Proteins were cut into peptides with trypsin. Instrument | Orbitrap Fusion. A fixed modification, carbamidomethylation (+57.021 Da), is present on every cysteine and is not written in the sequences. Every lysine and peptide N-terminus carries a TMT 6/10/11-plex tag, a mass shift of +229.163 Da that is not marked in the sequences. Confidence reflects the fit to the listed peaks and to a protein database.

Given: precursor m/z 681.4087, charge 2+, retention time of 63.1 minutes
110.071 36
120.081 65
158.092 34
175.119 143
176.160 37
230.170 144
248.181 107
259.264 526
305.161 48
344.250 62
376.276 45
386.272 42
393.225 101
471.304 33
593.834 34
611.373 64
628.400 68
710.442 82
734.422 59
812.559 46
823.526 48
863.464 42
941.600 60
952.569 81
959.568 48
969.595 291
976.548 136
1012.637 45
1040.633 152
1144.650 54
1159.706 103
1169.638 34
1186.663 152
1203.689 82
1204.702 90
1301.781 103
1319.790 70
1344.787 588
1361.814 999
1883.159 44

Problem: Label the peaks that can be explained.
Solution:
mz,ion
1361.814,p
969.595,b6
1040.633,b7
230.170,intact tag
175.119,y1
976.548,y8
393.225,y3
710.442,b4-NH3
952.569,b6-NH3
628.400,b3
120.081,immonium F
611.373,b3-NH3
941.600,a6
734.422,y6
823.526,b5-NH3
305.161,y2-NH3
1012.637,a7
863.464,y7
386.272,b1
158.092,y1-NH3

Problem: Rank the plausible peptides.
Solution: RLEVLEAFR
ID confidence: 99%
Other contenders: none

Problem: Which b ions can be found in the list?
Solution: b1, b3, b6 and b7.

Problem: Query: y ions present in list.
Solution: y1, y3, y6, y7 and y8.

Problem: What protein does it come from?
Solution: DNA-directed RNA polymerase subunit beta' (rpoC, P37871), residues 209 to 217.